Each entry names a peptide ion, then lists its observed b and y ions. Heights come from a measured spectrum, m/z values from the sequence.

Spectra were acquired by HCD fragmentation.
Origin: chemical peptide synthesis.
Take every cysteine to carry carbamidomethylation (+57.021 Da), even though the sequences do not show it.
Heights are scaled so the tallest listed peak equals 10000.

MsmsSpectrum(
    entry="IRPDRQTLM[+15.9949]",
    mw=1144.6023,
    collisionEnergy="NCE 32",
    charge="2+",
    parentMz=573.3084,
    peaks=[
    (166.0532,3333,"y1"),
    (270.1924,5557,"b2"),
    (434.2434,2222,"b7 2+"),
    (438.7158,1111,"y7 2+"),
    (482.2722,5557,"b4"),
    (490.7854,3333,"b8 2+"),
    (664.3447,3333,"y5"),
    (876.4244,10000,"y7")
]
)

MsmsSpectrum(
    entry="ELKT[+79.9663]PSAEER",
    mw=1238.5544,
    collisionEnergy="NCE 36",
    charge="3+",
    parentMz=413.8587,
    peaks=[
    (175.1190,7202,"y1"),
    (304.1616,10000,"y2"),
    (344.6667,600,"y6 2+"),
    (433.2041,8101,"y3"),
    (504.2412,9902,"y4"),
    (591.2733,5098,"y5"),
    (688.3260,3799,"y6")
]
)

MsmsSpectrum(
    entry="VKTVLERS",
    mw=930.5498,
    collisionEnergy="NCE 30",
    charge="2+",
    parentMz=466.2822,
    peaks=[
    (228.1707,2100,"b2"),
    (262.1510,300,"y2"),
    (329.2183,500,"b3"),
    (391.1936,400,"y3"),
    (413.7609,200,"b7 2+"),
    (416.7480,2800,"y7 2+"),
    (504.2776,1300,"y4"),
    (603.3461,1801,"y5"),
    (704.3937,10000,"y6"),
    (832.4887,400,"y7")
]
)

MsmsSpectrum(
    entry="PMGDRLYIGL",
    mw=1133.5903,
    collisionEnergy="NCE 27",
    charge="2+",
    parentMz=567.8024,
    peaks=[
    (132.1019,4263,"y1"),
    (189.1234,3936,"y2"),
    (229.1005,1968,"b2"),
    (302.2074,1311,"y3"),
    (401.1489,492,"b4"),
    (417.2024,4753,"b7 2+"),
    (473.7444,4099,"b8 2+"),
    (502.2551,2131,"b9 2+"),
    (670.3341,984,"b6"),
    (734.4559,492,"y6"),
    (833.3975,5903,"b7"),
    (906.5043,10000,"y8"),
    (946.4815,4590,"b8"),
    (1003.5030,2952,"b9"),
    (1037.5448,6724,"y9")
]
)

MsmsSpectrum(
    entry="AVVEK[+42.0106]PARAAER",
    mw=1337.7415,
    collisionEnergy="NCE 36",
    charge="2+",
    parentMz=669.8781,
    peaks=[
    (171.1128,6201,"b2"),
    (175.1190,9102,"y1"),
    (270.1812,3201,"b3"),
    (375.1987,500,"y3"),
    (385.7170,1899,"y7 2+"),
    (399.2238,2600,"b4"),
    (446.2358,1700,"y4"),
    (470.7698,10000,"y8 2+"),
    (535.2911,400,"y9 2+"),
    (584.8253,3000,"y10 2+"),
    (634.3595,500,"y11 2+"),
    (770.4268,1700,"y7"),
    (1069.5748,1400,"y9"),
    (1164.6372,3701,"b11")
]
)

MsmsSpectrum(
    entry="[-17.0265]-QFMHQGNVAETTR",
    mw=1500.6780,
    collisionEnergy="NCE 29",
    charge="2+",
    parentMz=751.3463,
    peaks=[
    (175.1190,1200,"y1"),
    (276.1666,500,"y2"),
    (377.2143,1600,"y3"),
    (488.2463,200,"y9 2+"),
    (506.2569,1000,"y4"),
    (527.2071,4900,"b4"),
    (556.7758,6499,"y10 2+"),
    (577.2940,2600,"y5"),
    (622.2960,1300,"y11 2+"),
    (655.2657,4299,"b5"),
    (676.3624,1100,"y6"),
    (712.2872,800,"b6"),
    (790.4053,1200,"y7"),
    (826.3301,1200,"b7"),
    (847.4268,10000,"y8"),
    (925.3985,1300,"b8"),
    (975.4854,6899,"y9"),
    (996.4356,700,"b9"),
    (1112.5443,900,"y10"),
    (1125.4781,700,"b10"),
    (1226.5259,200,"b11")
]
)

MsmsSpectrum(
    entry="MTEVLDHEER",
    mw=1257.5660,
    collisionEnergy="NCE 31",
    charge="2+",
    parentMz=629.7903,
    peaks=[
    (175.1190,1600,"y1"),
    (233.0954,2800,"b2"),
    (304.1616,2400,"y2"),
    (343.1486,300,"y5 2+"),
    (362.1380,4199,"b3"),
    (399.6907,1200,"y6 2+"),
    (433.2041,2400,"y3"),
    (449.2249,2100,"y7 2+"),
    (461.2065,1400,"b4"),
    (513.7462,2000,"y8 2+"),
    (564.2700,4500,"y9 2+"),
    (570.2631,6699,"y4"),
    (574.2905,200,"b5"),
    (685.2900,6499,"y5"),
    (689.3174,200,"b6"),
    (798.3741,10000,"y6"),
    (826.3763,200,"b7"),
    (897.4424,4900,"y7"),
    (955.4189,300,"b8"),
    (1026.4851,5801,"y8"),
    (1084.4615,200,"b9"),
    (1127.5327,2900,"y9")
]
)

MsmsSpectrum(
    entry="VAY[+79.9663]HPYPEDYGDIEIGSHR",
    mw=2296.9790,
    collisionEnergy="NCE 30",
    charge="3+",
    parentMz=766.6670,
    peaks=[
    (171.1128,1400,"b2"),
    (175.1190,1700,"y1"),
    (285.1613,600,"y5 2+"),
    (399.2099,500,"y3"),
    (406.2247,500,"y7 2+"),
    (414.1425,400,"b3"),
    (456.2314,7998,"y4"),
    (551.2014,2000,"b4"),
    (569.3154,8301,"y5"),
    (573.7805,600,"y10 2+"),
    (576.7235,1200,"b9 2+"),
    (686.7659,500,"b11 2+"),
    (698.3580,10000,"y6"),
    (744.2794,3401,"b12 2+"),
    (811.3174,4500,"b6"),
    (811.4421,2100,"y7"),
    (874.3997,600,"y15 2+"),
    (926.4690,2100,"y8"),
    (983.4905,3799,"y9"),
    (1037.4128,800,"b8"),
    (1152.4398,2500,"b9"),
    (1315.5031,500,"b10"),
    (1372.5245,400,"b11"),
    (1487.5515,2900,"b12")
]
)

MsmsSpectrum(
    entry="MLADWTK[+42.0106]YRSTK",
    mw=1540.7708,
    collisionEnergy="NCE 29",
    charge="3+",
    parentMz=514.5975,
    peaks=[
    (147.1128,300,"y1"),
    (245.1318,1100,"b2"),
    (248.1605,100,"y2"),
    (316.1689,200,"b3"),
    (335.1925,100,"y3"),
    (463.2587,500,"y7 2+"),
    (491.2936,200,"y4"),
    (556.2984,2700,"y8 2+"),
    (613.8118,2300,"y9 2+"),
    (649.3304,10000,"y10 2+"),
    (654.3569,700,"y5"),
    (705.8724,4399,"y11 2+"),
    (824.4625,700,"y6"),
    (925.5101,800,"y7"),
    (1111.5895,200,"y8"),
    (1226.6165,100,"y9")
]
)